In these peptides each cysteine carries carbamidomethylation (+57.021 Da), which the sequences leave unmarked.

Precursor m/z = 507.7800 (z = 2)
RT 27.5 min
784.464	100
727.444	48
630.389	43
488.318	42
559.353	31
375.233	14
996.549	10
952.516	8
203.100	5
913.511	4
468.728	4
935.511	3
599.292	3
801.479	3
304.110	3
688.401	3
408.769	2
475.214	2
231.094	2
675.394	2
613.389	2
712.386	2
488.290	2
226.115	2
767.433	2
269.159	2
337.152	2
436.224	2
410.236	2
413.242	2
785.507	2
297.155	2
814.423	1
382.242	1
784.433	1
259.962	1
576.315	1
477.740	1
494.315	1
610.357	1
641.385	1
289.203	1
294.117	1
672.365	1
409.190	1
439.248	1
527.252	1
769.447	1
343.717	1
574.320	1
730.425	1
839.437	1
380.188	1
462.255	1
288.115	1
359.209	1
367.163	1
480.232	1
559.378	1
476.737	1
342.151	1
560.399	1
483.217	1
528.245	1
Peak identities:
m/z 203.100: a2
m/z 226.115: internal GPA
m/z 231.094: b2
m/z 288.115: b3
m/z 297.155: internal GPAA
m/z 367.163: b4-H2O
m/z 375.233: y3
m/z 488.318: y4
m/z 527.252: b6
m/z 559.353: y5
m/z 630.389: y6
m/z 727.444: y7
m/z 767.433: y8-NH3
m/z 784.464: y8
m/z 913.511: y9
Candidates:
- TEGPAALSLR	secure
Modifications: none
Chemical formula: C43H75N13O15
Intensity explained: 75%
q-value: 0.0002
Protein match: TetR-family transcriptional regulator (CCNA_02287, A0A0H3CA16)
Organism: Caulobacter vibrioides
Measured neutral mass: 1013.545 Da
Peptide ends: one end was not made by the enzyme
Residues whose order the peaks leave open: S8-R10

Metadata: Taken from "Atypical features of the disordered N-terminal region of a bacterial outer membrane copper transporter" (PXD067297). This sample is of Caulobacter vibrioides NA1000 origin. Sample details: strain: NA1000; medium: PYE. The protease used was trypsin. Data acquired on timsTOF Pro.